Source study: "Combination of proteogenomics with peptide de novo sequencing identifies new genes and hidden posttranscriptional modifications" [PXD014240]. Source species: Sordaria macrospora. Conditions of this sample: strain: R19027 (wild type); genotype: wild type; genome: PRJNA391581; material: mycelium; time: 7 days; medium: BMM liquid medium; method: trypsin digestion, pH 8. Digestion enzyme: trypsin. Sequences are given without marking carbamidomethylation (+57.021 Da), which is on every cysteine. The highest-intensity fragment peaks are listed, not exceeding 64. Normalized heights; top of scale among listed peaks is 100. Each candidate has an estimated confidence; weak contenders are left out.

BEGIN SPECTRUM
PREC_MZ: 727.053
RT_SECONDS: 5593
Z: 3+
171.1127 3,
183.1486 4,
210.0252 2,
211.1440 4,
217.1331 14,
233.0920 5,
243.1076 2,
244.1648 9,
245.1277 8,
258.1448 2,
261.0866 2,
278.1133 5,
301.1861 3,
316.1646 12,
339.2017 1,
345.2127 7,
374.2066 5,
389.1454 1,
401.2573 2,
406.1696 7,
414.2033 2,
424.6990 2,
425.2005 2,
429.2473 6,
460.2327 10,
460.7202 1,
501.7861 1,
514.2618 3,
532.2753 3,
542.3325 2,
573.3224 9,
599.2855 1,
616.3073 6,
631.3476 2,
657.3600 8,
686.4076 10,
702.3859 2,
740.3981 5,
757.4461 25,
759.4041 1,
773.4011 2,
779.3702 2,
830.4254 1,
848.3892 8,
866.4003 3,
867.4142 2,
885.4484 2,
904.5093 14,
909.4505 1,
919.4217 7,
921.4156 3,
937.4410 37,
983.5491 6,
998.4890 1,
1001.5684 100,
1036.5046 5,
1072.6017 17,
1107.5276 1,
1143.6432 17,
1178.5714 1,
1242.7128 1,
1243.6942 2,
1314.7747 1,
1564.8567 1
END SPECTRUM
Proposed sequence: YNQPIYSAVAAPFALLDTPK
Match confidence: very high
Lower-ranked matches: none in contention
Monoisotopic mass: 2178.1361 Da
Explained intensity: 89%
Bond coverage: 16 of 19
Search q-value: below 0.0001
Protein: Uncharacterized protein (SMACR_02671, A0A8S9A356)
Residues: 193-212
Protein's organism: Sordaria macrospora
Observed mass: 2178.137 Da
Peptide ends: one end was not made by the enzyme
Stretches of unproven order: Y1-N2, P4-I5, P19-K20
Ion assignments: 171.11 internal AV, 183.15 internal PI-CO, 211.14 internal PI, 217.13 internal PF-CO, 243.11 internal NQ, 244.16 y2+, 245.13 internal PF, 258.14 internal SAV, 261.09 b2-NH3+, 278.11 b2+, 316.16 internal APF, 339.20 internal QPI, 345.21 y3+, 374.21 internal PIY, 389.15 b3-NH3+, 406.17 b3+, 429.25 internal PFAL, 460.23 y4+, 532.28 internal PIYSA, 542.33 internal PFALL, 573.32 y5+, 599.29 b5-NH3+, 616.31 b5+, 631.35 internal PIYSAV, 657.36 internal PFALLD, 686.41 y6+, 757.45 y7+, 779.37 b6+, 848.39 b7-H2O+, 866.40 b7+, 904.51 y8+, 909.45 a8+, 919.42 b8-H2O+, 937.44 b8+, 983.55 y9-H2O+, 1001.57 y9+, 1036.50 b9+, 1072.60 y10+, 1107.53 b10+, 1143.64 y11+, 1178.57 b11+, 1242.71 y12+